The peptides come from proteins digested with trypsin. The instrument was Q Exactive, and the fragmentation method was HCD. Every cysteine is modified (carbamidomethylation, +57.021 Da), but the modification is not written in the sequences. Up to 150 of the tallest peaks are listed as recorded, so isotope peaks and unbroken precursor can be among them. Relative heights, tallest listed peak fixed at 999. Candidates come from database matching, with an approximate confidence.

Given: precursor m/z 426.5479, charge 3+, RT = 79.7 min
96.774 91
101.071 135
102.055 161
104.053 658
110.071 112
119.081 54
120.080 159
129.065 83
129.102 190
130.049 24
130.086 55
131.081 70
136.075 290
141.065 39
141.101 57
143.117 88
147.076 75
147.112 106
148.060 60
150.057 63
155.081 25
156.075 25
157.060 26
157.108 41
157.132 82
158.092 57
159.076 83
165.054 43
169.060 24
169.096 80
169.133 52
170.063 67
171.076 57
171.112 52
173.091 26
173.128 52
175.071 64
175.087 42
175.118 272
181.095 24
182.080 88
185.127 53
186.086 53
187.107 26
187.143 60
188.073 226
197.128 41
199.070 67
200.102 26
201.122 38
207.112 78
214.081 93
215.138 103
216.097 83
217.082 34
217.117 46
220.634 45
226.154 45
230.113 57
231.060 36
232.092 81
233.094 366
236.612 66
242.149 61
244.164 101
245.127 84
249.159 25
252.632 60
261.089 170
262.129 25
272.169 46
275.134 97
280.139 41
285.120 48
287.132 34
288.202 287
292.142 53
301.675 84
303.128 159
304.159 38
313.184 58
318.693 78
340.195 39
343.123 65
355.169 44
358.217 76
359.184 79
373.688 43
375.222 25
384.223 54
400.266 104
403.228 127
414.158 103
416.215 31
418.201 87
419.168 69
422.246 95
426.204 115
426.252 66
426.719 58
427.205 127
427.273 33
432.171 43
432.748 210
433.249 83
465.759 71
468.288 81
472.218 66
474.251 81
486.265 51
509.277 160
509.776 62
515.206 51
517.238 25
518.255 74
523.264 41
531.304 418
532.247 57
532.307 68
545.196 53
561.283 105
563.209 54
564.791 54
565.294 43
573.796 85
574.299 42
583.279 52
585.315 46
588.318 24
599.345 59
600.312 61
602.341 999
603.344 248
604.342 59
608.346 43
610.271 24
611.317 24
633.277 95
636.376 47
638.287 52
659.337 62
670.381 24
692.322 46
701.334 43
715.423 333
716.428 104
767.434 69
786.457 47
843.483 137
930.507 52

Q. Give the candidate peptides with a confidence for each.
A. MESSGAIAMRPK 99%

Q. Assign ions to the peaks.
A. 602.34 y(5), 104.05 imm(M), 531.30 y(4), 233.09 a(2), 715.42 y(6), 603.34 y(5) M+1, 129.10 y(1)-H2O, 261.09 b(2), 102.06 imm(E), 509.28 y(10) 2+, 303.13 internal SSGA, 843.48 y(8), 147.11 y(1), 400.27 y(3), 716.43 y(6) M+1, 244.16 y(2), 422.25 y(8) 2+, 214.08 internal SSG-H2O, 573.80 y(11) 2+, 301.68 y(5) 2+, 216.10 internal SGA, 232.09 internal SSG, 359.18 internal AMR, 358.22 y(6) 2+, 465.76 y(9) 2+, 532.31 y(4) M+1, 509.78 y(10) 2+ M+1, 242.15 internal GAI, 604.34 y(5) M+2, 313.18 internal GAIA, 130.09 y(1)-NH3, 563.21 b(6), 564.79 y(11)-H2O 2+, 545.20 b(6)-H2O, 930.51 y(9), 786.46 y(7), 585.32 y(5)-NH3, 226.15 y(2)-H2O, 565.29 y(11)-H2O 2+ M+1, 574.30 y(11) 2+ M+1

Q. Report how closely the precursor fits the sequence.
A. Referenced to the computed m/z of 426.5495, the error is -3.8 ppm.